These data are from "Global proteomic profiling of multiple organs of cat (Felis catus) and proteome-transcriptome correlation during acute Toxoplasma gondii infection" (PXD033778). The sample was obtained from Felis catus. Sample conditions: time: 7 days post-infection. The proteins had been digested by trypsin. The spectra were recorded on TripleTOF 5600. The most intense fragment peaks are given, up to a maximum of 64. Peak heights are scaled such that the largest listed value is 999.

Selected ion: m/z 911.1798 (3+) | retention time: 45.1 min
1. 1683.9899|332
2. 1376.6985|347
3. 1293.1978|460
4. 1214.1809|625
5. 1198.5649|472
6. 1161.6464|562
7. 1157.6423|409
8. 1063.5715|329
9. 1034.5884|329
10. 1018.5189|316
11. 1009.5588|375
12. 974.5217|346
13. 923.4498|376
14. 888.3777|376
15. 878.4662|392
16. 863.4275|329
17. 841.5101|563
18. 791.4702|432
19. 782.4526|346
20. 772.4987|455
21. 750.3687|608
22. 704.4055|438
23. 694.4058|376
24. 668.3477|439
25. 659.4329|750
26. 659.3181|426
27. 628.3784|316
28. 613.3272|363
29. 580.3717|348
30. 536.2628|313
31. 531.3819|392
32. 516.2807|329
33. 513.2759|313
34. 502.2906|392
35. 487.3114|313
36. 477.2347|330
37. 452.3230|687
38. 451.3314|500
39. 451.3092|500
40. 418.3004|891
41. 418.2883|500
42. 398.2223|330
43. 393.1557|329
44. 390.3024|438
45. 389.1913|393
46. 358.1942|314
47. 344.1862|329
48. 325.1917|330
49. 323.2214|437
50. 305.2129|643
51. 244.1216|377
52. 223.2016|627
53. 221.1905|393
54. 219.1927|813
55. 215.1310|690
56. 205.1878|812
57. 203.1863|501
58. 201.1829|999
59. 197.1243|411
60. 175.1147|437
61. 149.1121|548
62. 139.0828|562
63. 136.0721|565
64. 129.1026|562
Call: (itraq8)-LIQLMEEIMAEK(itraq8)ENK(itraq8) (confidence 0.90)
Molecular formula: C99[13C]21H207N28[15N]3O35S2; Matched intensity: 18%; Bonds covered: 7 of 14; Source protein: RNA helicase (DDX17, A0ABI7YED6); Location: 406-420
Annotated peaks: 305.2129 = intact tag; 390.3024 = a(1); 418.3004 = b(1); 451.3092 = y(1); 531.3819 = b(2); 628.3784 = y(5) 2+; 659.4329 = b(3); 694.4058 = y(3); 1157.6423 = y(14) 2+; 1161.6464 = b(7)